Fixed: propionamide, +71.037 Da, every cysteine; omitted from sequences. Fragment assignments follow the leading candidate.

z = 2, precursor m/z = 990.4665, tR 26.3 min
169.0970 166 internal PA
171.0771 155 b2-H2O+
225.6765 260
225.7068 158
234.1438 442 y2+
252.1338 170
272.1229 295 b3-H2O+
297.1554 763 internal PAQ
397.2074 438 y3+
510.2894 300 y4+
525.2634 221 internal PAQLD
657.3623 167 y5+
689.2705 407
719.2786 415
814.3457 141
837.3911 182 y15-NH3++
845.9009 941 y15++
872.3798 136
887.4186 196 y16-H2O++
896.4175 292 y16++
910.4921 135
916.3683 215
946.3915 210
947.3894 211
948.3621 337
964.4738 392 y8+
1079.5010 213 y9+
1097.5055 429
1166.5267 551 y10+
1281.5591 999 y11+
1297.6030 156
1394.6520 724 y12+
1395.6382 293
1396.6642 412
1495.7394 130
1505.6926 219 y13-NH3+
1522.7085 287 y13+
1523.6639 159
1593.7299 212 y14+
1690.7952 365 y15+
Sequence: STTPAQLDSDGSYFLYSK - 99%
Modified residues: none | Molecular formula: C88H130N20O32 | Explained intensity: 66% | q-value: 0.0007 | Measured neutral mass: 1978.918 Da | Termini: one end was not made by the enzyme

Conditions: Proteolysis was carried out with trypsin. MS2 spectra: HCD, acquired on Orbitrap Exploris 240.